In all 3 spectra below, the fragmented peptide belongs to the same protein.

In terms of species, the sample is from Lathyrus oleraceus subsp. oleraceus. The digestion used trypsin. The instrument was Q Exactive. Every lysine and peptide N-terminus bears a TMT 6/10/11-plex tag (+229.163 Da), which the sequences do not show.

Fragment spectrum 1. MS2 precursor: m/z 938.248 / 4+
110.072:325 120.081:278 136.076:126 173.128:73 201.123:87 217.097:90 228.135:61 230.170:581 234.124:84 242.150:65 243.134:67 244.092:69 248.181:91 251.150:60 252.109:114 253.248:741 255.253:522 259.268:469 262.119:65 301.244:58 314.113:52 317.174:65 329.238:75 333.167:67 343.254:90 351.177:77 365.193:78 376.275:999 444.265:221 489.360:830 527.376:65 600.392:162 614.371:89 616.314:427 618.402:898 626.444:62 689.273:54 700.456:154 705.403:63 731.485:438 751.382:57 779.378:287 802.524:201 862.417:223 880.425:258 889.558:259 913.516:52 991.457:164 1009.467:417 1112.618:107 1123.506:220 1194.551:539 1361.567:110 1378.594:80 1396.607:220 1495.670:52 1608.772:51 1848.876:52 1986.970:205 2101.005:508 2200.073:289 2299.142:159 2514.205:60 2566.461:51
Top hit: VDGDYTENASDVLQIHNVVTSLNFSAIEIK
Confidence in the match: confident
Explained peaks:
376.275 → y1
618.402 → y3
489.360 → y2
230.170 → intact tag
1194.551 → b9
2101.005 → b17
731.485 → y4
616.314 → b4
1009.467 → b7
110.072 → immonium H
2200.073 → b18
779.378 → b5
120.081 → immonium F
889.558 → y6
880.425 → b6
862.417 → b6-18
444.265 → b2
1123.506 → b8
1396.607 → b11
1986.970 → b16
802.524 → y5
991.457 → b7-18
600.392 → y3-18
2299.142 → b19
136.076 → immonium Y
252.109 → int. HN
201.123 → int. VT
234.124 → int. NF-28
1378.594 → b11-18
365.193 → int. IHN
351.177 → int. HNV
329.238 → b1
173.128 → int. VT-28
244.092 → int. EN
243.134 → int. IE
242.150 → int. LQ
262.119 → int. NF
228.135 → int. LN
251.150 → int. IH
301.244 → a1
751.382 → a5
1495.670 → b12
1608.772 → b13

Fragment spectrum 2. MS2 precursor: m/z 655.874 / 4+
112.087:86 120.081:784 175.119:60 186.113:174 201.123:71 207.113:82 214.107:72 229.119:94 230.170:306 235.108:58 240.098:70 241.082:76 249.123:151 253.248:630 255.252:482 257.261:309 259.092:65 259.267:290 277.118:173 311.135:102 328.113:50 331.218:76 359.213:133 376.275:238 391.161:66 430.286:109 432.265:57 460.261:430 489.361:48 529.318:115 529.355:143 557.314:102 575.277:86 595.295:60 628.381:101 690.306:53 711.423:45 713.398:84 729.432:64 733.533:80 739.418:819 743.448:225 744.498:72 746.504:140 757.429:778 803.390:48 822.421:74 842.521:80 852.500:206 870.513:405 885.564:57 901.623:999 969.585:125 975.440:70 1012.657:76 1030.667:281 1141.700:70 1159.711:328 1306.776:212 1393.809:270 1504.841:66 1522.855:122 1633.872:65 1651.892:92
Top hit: ETPVTLVEESFEEPAKK
Confidence in the match: confident
Explained peaks:
901.623 → y4
739.418 → b5-18
120.081 → immonium F
757.429 → b5
460.261 → b2
870.513 → b6
1159.711 → y6
230.170 → intact tag
1030.667 → y5
1393.809 → y8
376.275 → y1
1306.776 → y7
852.500 → b6-18
277.118 → int. FE
249.123 → int. FE-28
359.213 → b1
969.585 → b7
1522.855 → y9
529.318 → a3
557.314 → b3
229.119 → int. VE
1651.892 → y10
207.113 → int. SF-28
733.533 → y2
842.521 → a6
241.082 → int. EE-18
331.218 → a1
1012.657 → y5-18
201.123 → int. VT
1141.700 → y6-18
1504.841 → y9-18
1633.872 → y10-18
259.092 → int. EE
729.432 → a5
235.108 → int. SF
432.265 → a2

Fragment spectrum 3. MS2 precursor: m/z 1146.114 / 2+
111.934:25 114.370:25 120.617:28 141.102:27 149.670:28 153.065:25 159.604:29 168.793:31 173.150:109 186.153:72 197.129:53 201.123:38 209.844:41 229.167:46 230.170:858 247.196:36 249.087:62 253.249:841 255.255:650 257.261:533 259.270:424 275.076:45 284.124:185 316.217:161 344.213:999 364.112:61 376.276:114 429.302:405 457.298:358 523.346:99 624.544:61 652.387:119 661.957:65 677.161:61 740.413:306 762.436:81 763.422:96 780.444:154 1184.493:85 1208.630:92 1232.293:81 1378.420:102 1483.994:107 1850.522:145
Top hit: NLPADITEAEIDQEFK
Confidence in the match: confident
Explained peaks:
344.213 → b1
230.170 → intact tag
429.302 → a2
457.298 → b2
740.413 → b5
284.124 → int. PAD
316.217 → a1
780.444 → y4
652.387 → y3
376.276 → y1
523.346 → y2
763.422 → y4-17
1208.630 → y8
762.436 → y4-18

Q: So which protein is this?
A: G3BP-like protein (KIW84_031958, A0A9D5AY48, Pisum sativum).

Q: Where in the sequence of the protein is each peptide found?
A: VDGDYTENASDVLQIHNVVTSLNFSAIEIK (46-75), ETPVTLVEESFEEPAKK (229-245), NLPADITEAEIDQEFK (333-348).

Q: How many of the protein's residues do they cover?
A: They cover 63 of 462 residues (14%).